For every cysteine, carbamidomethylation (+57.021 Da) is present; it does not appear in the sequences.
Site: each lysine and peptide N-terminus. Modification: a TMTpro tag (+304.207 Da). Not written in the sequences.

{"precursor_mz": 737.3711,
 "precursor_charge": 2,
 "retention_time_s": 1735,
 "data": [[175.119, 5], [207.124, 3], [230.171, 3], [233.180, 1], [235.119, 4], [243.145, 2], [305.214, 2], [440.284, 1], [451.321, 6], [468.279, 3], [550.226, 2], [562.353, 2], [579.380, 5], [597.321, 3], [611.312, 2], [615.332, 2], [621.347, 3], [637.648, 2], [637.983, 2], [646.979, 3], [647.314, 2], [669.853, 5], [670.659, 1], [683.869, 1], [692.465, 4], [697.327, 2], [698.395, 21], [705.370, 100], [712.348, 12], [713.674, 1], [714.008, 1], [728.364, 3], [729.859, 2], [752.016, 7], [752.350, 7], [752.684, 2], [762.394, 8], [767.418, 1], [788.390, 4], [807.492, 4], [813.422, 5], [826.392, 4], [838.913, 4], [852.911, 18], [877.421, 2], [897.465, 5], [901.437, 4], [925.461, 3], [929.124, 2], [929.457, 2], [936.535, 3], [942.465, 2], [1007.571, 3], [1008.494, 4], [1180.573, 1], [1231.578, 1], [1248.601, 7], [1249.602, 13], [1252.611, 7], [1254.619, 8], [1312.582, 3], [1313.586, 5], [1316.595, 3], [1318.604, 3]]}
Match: YEN(deam)NVM(ox)NIR
Estimated probability: 70%
Competing matches: anything else (prob. 30%)
Observed mass: 1472.728 Da
Peak assignments: y1+ 175.119, y6+ 762.394, y7+ 877.421, b1+ 468.279, b2+ 597.321, b3+ 712.348, b4+ 826.392, b5+ 925.461, y6-CH4SO+ 698.395, y7-CH4SO+ 813.422, y8-CH4SO+ 942.465, b6-CH4SO+ 1008.494, a1+ 440.284, a5+ 897.465, precursor-CH4SO++ 705.370, precursor-H2O++ 728.364, whole tag 305.214

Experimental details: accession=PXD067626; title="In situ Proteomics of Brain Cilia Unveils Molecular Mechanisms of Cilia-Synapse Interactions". organism=Mus musculus. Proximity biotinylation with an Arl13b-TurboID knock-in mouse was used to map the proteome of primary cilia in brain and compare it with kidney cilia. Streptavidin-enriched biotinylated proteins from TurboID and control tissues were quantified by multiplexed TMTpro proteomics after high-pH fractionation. Sample details: extract: streptavidin-enriched biotinylated proteins; fraction: fraction 2. Proteolysis: trypsin. Fragmentation: HCD.